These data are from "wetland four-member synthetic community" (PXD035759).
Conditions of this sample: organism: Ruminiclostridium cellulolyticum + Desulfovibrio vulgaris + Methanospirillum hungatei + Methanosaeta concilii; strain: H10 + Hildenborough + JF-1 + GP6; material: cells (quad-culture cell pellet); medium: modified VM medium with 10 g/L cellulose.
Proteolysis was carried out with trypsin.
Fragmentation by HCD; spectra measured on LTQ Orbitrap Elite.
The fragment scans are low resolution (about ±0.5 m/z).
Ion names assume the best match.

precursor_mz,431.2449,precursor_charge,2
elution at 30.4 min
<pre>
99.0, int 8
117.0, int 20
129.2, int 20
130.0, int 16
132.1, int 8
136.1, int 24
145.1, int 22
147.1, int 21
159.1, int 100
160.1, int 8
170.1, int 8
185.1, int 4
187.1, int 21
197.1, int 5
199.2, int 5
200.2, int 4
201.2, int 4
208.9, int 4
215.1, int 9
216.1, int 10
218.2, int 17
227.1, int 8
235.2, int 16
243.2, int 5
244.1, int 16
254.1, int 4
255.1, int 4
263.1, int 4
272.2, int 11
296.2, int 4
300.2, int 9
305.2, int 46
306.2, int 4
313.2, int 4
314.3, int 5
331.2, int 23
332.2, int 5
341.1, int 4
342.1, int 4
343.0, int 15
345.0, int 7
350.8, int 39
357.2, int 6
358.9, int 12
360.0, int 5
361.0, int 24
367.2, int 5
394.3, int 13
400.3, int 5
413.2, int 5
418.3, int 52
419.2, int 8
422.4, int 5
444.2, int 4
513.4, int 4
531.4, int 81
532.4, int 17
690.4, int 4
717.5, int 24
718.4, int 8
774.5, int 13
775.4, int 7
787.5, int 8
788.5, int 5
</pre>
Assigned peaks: a2+ 117.0, y1-H2O+ 129.2, b2+ 145.1, y1+ 147.1, W immonium 159.1, y2+ 218.2, y3+ 305.2, b3-H2O+ 313.2, b3+ 331.2, y4-H2O+ 400.3, y4+ 418.3, y4+ M+1 419.2, b4+ 444.2, y5-H2O+ 513.4, y5+ 531.4, y5+ M+1 532.4, y6+ 717.5, y6+ M+1 718.4, y7+ 774.5, y7+ M+1 775.4
Best candidate: SGWLLSAK (near certain)
Molecular formula: C40H64N10O11
Calculated monoisotopic mass: 860.4756 Da
Precursor error: -0.4 ppm
Matched intensity: 56%
Cleavages seen: 7 of 7
Taxon: Nitratidesulfovibrio vulgaris
Neutral mass: 860.475 Da